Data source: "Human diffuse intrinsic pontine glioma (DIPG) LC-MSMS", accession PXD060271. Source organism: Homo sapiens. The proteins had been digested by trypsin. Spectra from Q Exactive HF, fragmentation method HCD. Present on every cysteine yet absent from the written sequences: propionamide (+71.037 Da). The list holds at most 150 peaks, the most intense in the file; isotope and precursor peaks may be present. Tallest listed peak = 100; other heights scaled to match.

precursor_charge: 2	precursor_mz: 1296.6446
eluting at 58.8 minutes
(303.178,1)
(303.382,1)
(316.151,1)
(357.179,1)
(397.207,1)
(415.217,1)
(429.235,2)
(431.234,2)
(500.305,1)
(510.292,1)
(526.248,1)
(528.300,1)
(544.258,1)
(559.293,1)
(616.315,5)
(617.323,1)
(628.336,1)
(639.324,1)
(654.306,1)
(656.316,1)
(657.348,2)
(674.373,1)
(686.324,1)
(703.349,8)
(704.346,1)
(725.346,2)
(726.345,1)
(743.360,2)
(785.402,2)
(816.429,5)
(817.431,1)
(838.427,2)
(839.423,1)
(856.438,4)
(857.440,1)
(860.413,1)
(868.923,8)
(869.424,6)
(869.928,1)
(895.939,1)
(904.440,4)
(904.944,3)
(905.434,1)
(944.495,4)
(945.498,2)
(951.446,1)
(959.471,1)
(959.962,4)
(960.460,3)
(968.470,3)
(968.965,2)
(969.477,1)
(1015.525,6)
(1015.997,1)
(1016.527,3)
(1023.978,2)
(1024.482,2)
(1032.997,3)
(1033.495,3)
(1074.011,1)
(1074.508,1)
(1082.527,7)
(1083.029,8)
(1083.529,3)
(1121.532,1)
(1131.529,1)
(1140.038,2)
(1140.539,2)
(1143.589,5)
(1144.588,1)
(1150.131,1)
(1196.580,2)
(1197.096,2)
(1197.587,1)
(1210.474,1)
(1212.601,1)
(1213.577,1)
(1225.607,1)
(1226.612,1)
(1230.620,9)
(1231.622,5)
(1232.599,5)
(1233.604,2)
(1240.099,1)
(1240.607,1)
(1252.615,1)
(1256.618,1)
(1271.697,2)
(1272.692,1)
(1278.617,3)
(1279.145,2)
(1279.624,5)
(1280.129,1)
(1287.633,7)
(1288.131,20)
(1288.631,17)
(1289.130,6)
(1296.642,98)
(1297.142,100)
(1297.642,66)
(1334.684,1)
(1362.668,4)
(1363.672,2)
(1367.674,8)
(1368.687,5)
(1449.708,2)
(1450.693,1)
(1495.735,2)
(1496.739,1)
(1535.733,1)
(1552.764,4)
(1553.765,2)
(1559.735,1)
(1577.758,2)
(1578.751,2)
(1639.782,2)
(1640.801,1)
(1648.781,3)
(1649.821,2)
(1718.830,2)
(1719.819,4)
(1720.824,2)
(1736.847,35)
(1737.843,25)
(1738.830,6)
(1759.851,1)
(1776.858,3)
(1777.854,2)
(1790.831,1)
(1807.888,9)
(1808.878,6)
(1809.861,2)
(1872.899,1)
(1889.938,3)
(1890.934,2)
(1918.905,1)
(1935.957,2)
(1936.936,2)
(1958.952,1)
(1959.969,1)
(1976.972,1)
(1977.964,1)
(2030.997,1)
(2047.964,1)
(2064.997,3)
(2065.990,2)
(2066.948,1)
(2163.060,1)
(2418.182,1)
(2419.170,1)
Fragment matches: y2 = 303.178 | y3 = 431.234 | y4 = 559.293 | y5 = 616.315 | y6 = 703.349 | y7 = 816.429 | y8 = 944.495 | y9 = 1015.525 | y10 = 1143.589 | y11 = 1230.620 | y12 = 1367.674 | y13 = 1495.735 | y14 = 1552.764 | y15 = 1639.782 | y16 = 1736.847 | y16++ = 868.923 | y17 = 1807.888 | y17++ = 904.440 | y18 = 1935.957 | y18++ = 968.470 | y19 = 2064.997 | y19++ = 1032.997 | y20++ = 1082.527 | y21++ = 1140.038 | y22++ = 1196.580 | y23++ = 1240.099 | b4 = 429.235 | b5 = 528.300 | b6 = 657.348 | b7 = 785.402 | b8 = 856.438 | b12 = 1225.607 | b13 = 1362.668 | b14 = 1449.708 | b14++ = 725.346 | b15 = 1577.758 | b16 = 1648.781 | b17 = 1776.858 | b18 = 1889.938 | b19 = 1976.972 | b23 = 2418.182 | y6-NH3 = 686.324 | y11-H2O = 1212.601 | y11-NH3 = 1213.577 | y14-NH3 = 1535.733 | y16-H2O = 1718.830 | y16-NH3 = 1719.819 | y16-NH3++ = 860.413 | y17-NH3 = 1790.831 | y17-NH3++ = 895.939 | y18-NH3 = 1918.905 | y18-H2O++ = 959.471 | y18-NH3++ = 959.962 | y19-NH3 = 2047.964 | y19-H2O++ = 1023.978 | y20-NH3++ = 1074.011 | y21-NH3++ = 1131.529 | b5-H2O = 510.292 | b6-H2O = 639.324 | b8-H2O = 838.427 | b15-H2O = 1559.735 | b17-NH3 = 1759.851 | b18-NH3 = 1872.899 | b19-H2O = 1958.952 | a5 = 500.305 | precursor-H2O++ = 1287.633 | precursor-NH3++ = 1288.131 | precursor++ = 1296.642 | int. SLD = 316.151 | int. VEQ = 357.179 | int. SLDV = 415.217 | y5 13C = 617.323 | y6 13C = 704.346 | y7 13C = 817.431 | b8-H2O 13C = 839.423 | b8 13C = 857.440 | y16++ 13C = 869.424 | y16++ 13C2 = 869.928 | y17++ 13C = 904.944 | y8 13C = 945.498 | y18-NH3++ 13C = 960.460 | y18++ 13C = 968.965 | y9 13C = 1016.527 | y19-H2O++ 13C = 1024.482 | y19++ 13C = 1033.495 | y20-NH3++ 13C = 1074.508 | y20++ 13C = 1083.029 | y20++ 13C2 = 1083.529 | y21++ 13C = 1140.539 | y10 13C = 1144.588 | b12 13C = 1226.612 | y11 13C = 1231.622 | y23++ 13C = 1240.607 | precursor-NH3++ 13C = 1288.631 | precursor-NH3++ 13C2 = 1289.130 | precursor++ 13C = 1297.142 | precursor++ 13C2 = 1297.642 | b13 13C = 1363.672 | y12 13C = 1368.687 | y13 13C = 1496.739 | y14 13C = 1553.765 | b15 13C = 1578.751 | y16-NH3 13C = 1720.824 | y16 13C = 1737.843 | b17 13C = 1777.854 | y17 13C = 1808.878 | b18 13C = 1890.934 | b19-H2O 13C = 1959.969 | b19 13C = 1977.964 | y19 13C = 2065.990 | b23 13C = 2419.170
Peptide candidates: {"LSLDVEQAPSGQHSQAQLSGQQQR": "99%"}
PTMs: none; Formula: C106H174N36O40; Bond coverage: 23 of 23; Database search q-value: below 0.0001; Protein match: DNA-directed RNA polymerase, mitochondrial (POLRMT, O00411); Protein's organism: Homo sapiens; Order taken from the database: none